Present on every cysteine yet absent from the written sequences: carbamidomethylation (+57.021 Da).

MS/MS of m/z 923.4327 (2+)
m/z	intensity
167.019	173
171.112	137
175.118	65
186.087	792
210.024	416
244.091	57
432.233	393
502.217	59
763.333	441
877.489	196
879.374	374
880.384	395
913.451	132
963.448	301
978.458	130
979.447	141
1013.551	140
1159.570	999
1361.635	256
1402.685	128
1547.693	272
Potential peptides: {"GQIGESDPVTVSEN(deam)AWR": "confident"}
Modified residues: deamidation on N14; Taxon: Pseudomonas putida; Neutral mass: 1844.851 Da; Residues whose order the peaks leave open: G1-Q2, G4-E5, S6-D7, P8-V9, T10-V11, S12-N14, A15-W16
Annotated peaks: 175.12 y(1) +R, 432.23 y(3) +AW, 763.33 y(6) +SEN(deam), 963.45 y(8) +TV, 1159.57 y(10) +PV, 1361.64 y(12) +SD, 1547.69 y(14) +GE, 186.09 b(2) +GQ, 171.11 int IG

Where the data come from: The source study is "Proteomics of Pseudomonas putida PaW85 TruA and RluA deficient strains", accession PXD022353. organism=Pseudomonas putida KT2440. The sample: strain: PaW85 (KT2440 isogenic); material: whole cells; genotype: rluA deletion; medium: M9 glucose + casamino acids; time: mid-log phase. The peptides result from digestion with trypsin. Recorded on LTQ Orbitrap XL.